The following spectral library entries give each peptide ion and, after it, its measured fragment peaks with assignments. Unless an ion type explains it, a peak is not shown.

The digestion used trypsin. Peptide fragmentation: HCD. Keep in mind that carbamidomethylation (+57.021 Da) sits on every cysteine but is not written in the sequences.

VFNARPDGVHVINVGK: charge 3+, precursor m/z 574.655
```text
(110.072 100) Imm-H,
(120.081 63) Imm-F,
(129.102 62) y1-H2O,
(130.087 30) y1-NH3,
(147.113 54) y1,
(186.124 25) y2-H2O,
(204.135 35) y2,
(219.150 50) a2,
(247.145 14) b2,
(303.204 16) y3,
(383.733 40) y7²⁺,
(417.245 19) y4,
(547.281 73) b10²⁺,
(596.815 28) b11²⁺,
(629.399 32) y6,
(710.380 47) b13²⁺,
(738.409 43) y14²⁺,
(800.409 30) b7,
(811.943 39) y15²⁺,
(857.428 24) b8,
(928.497 25) a9,
(956.497 66) b9
```
Probability correct: 0.99

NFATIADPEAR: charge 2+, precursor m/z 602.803
```text
(120.081 24) Imm-F,
(175.119 19) y1,
(234.124 55) a2,
(245.095 11) b2-NH3,
(246.156 20) y2,
(262.118 37) b2,
(316.131 7) b3-NH3,
(333.156 24) b3,
(416.192 13) b4-H2O,
(455.225 8) y4-NH3,
(472.252 100) y4,
(587.279 10) y5,
(658.315 32) y6,
(771.401 20) y7,
(872.449 40) y8,
(943.484 42) y9
```
Probability correct: 0.99

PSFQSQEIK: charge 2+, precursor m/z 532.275
```text
(101.071 19) Imm-Q,
(102.055 13) Imm-E,
(120.081 40) Imm-F,
(129.102 100) y1-H2O,
(130.087 21) y1-NH3,
(147.113 46) y1,
(157.097 33) a2,
(167.081 9) b2-H2O,
(185.092 33) b2,
(260.197 17) y2,
(332.157 6) b3,
(345.140 7) SQE internal,
(371.233 6) y3-H2O,
(460.222 8) b4,
(473.198 6) QSQE internal,
(604.327 20) y5,
(715.358 8) y6-NH3,
(732.381 14) y6,
(804.353 7) b7,
(879.452 35) y7,
(966.487 54) y8
```
Probability correct: 0.99